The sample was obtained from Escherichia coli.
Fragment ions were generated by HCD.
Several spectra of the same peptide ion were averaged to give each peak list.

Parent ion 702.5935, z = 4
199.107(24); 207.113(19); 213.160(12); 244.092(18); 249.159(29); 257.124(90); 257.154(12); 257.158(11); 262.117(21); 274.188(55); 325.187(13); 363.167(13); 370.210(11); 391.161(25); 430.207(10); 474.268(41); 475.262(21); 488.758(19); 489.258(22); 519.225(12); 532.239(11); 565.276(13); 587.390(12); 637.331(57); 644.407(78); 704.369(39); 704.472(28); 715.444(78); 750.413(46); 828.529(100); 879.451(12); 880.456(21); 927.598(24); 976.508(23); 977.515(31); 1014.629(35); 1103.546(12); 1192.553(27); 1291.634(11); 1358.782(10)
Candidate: GQAIYAYVTLN[+0.9840]HGEEPSPELYAEVR - fairly high
PTMs: deamidation on N11; Chemical formula: C126H187N31O42; Calculated monoisotopic mass: 2806.3450 Da; Protein's organism: Escherichia coli
Peak identities:
m/z 257.124: b3+
m/z 257.158: y2-NH3+
m/z 274.188: y2+
m/z 370.210: b4+
m/z 474.268: y4+
m/z 488.758: y8++
m/z 489.258: y8++ isotope
m/z 637.331: y5+
m/z 750.413: y6+
m/z 879.451: y7+
m/z 976.508: y8+